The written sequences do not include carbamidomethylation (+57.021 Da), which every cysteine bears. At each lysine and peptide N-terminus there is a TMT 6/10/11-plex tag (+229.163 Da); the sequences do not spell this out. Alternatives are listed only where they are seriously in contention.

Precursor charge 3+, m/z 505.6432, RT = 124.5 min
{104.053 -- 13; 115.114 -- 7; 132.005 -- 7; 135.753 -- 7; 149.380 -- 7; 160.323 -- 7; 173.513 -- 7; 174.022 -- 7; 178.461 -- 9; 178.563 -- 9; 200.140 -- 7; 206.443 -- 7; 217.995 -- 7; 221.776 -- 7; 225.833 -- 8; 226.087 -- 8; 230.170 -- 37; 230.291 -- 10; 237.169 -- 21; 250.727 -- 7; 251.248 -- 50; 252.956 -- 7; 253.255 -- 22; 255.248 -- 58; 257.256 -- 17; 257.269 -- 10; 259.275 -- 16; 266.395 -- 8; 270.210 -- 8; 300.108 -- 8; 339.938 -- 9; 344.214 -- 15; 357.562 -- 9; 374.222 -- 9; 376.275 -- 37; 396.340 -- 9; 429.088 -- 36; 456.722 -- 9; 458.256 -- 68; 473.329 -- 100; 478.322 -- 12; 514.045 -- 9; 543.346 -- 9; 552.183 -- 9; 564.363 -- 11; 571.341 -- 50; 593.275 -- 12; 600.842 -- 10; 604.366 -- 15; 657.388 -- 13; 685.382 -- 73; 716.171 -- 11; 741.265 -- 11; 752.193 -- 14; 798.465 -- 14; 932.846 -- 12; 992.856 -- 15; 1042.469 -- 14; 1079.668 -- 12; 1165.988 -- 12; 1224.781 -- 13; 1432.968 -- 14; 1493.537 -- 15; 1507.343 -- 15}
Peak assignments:
- y2+, 473.329
- b4+, 685.382
- b2+, 458.256
- b3+, 571.341
- whole tag, 230.170
- y1+, 376.275
- y2++, 237.169
- b1+, 344.214
- y3+, 604.366
- b5+, 798.465
- a4+, 657.388
- imm. M, 104.053
- a3+, 543.346
ID: NNLNLLMPK (confidence 0.99)
Modified residues: only the fixed ones
Calculated mass: 1513.9056 Da
Error: +1.4 ppm
Share of listed intensity explained: 42%
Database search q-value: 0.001
From protein: Serpin domain-containing protein (A0A3Q2DLZ7)
Protein positions: 294-302
Taxon: Cyprinodon variegatus
Precursor neutral mass: 1513.908 Da
Order taken from the database: none

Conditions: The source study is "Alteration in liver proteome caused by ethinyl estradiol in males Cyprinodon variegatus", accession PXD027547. Source organism: Cyprinodon variegatus. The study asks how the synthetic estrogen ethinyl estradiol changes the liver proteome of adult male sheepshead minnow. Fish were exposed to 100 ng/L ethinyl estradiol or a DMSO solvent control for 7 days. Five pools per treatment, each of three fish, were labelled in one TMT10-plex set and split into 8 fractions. Sample details: run type: fraction series; material: liver; sex: male; TMT mix: 5 ethinyl estradiol 100 ng/L pools and 5 solvent control (DMSO) pools; time: 7 days exposure. Digestion was done with trypsin. Instrument of acquisition: LTQ Orbitrap Elite.